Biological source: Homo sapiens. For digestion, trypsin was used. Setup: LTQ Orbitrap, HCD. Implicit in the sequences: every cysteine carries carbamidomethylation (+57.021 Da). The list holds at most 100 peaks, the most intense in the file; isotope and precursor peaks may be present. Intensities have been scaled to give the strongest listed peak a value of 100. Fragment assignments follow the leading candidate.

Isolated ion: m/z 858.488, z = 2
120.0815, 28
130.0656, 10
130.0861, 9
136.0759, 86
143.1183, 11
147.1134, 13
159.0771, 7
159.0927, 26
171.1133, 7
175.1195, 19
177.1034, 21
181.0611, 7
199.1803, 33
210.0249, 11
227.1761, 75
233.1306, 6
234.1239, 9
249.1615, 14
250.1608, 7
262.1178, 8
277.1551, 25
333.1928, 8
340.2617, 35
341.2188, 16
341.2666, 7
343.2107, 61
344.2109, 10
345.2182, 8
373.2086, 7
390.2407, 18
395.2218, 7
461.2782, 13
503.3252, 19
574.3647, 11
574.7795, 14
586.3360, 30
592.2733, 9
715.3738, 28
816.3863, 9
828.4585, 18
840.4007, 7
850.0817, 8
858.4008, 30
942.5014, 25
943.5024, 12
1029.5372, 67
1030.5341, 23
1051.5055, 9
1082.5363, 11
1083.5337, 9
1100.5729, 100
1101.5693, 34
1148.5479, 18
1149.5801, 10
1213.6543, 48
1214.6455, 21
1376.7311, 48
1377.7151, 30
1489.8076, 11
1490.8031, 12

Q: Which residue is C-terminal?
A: R (arginine).

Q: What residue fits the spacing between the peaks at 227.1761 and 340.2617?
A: The peaks are 113.0856 apart, matching leucine or isoleucine (L/I) with residue mass 113.0841.

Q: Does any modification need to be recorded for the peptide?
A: No reportable modification.

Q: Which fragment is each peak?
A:
175.1195 → y1 +R
343.2107 → y3 +PA
586.3360 → y6 +SGV
715.3738 → y7 +E
828.4585 → y8 +L
942.5014 → y9 +N
1029.5372 → y10 +S
1100.5729 → y11 +A
1213.6543 → y12 +L
1376.7311 → y13 +Y
1489.8076 → y14 +I
227.1761 → b2 +LL
340.2617 → b3 +I
503.3252 → b4 +Y
199.1803 → a2
159.0771 → int. AS
249.1615 → int. IY-CO
277.1551 → int. IY
390.2407 → int. LIY
461.2782 → int. IYLA
136.0759 → imm. Y
341.2666 → b3+i
344.2109 → y3+i
943.5024 → y9+i
1030.5341 → y10+i
1101.5693 → y11+i
1490.8031 → y14+i

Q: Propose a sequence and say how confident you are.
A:
  LLIYLASNLESGVPAR 99%

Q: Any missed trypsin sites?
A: No, none.

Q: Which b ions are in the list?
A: b2, b3 and b4.

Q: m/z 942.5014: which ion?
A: Identity of m/z 942.5014: y9 - the last 9 residues (NLESGVPAR), charge 1+.

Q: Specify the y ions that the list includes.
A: y1, y3, y6, y7, y8, y9, y10, y11, y12, y13 and y14.